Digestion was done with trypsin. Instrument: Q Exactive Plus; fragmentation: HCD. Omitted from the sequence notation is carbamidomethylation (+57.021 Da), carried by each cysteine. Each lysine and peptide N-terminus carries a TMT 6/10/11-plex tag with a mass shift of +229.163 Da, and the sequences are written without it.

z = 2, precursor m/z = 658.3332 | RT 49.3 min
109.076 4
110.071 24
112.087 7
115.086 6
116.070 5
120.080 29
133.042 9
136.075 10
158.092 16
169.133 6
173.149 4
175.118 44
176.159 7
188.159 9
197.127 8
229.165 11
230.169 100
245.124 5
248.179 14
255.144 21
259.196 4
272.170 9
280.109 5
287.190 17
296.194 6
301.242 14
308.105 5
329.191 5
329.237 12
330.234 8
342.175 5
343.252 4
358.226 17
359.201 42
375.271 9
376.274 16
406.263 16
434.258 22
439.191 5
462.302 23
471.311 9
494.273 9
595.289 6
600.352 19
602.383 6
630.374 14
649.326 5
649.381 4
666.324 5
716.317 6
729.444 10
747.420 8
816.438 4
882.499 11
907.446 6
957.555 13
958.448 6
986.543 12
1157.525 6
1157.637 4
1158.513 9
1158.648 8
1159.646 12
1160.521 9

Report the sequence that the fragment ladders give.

Converting the precursor at m/z 658.3332 (2+) to neutral mass gives 1314.652 Da.

y ions: C-terminus first, starting mass water plus a proton (19.018):
y1 175.118: +156.100 = R
y ion 716.317: +541.199 = unidentified residues
y ion 958.448: +242.131 = a gap consistent with E + L/I
Last y ion to whole peptide (MH+): 357.21 = Q with the terminal +229.16

In the b series, reading runs from the N-terminus and begins at a proton (1.007):
b1 358.226: +357.219 = Q with the terminal +229.16
b2 471.311: +113.085 = L/I
b3 600.352: +129.041 = E
b4 747.420: +147.068 = F
b5 907.446: +160.026 = C(+57.02)
Mass difference, last b ion to MH+ minus H2O: 390.20 = unidentified residues

From b 907.446, y 175.118 and the neutral mass: 234.10 = a gap consistent with A + Y, or F + S, or H + P

So far the sequence reads QLEFC<gap 234.10>R, with masses in place of the unread parts. Each L may be isoleucine.

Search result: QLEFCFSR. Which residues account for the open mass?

Gap 234.10 -> FS (234.100)
Its calculated mass is 1314.659 Da, and the precursor gives 1314.652.

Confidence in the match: near certain, 99%
What each peak is: cleaved tag = 230.169, y1 = 175.118, imm. F = 120.080, b3 = 600.352, b1 = 358.226, y1-NH3 = 158.092, b2 = 471.311, imm. C(cam) = 133.042, a1 = 330.234, b4 = 747.420, imm. R-NH3 = 112.087, b5 = 907.446, y7 = 958.448, y5 = 716.317, prec-H2O 2+ = 649.326, y2-NH3 = 245.124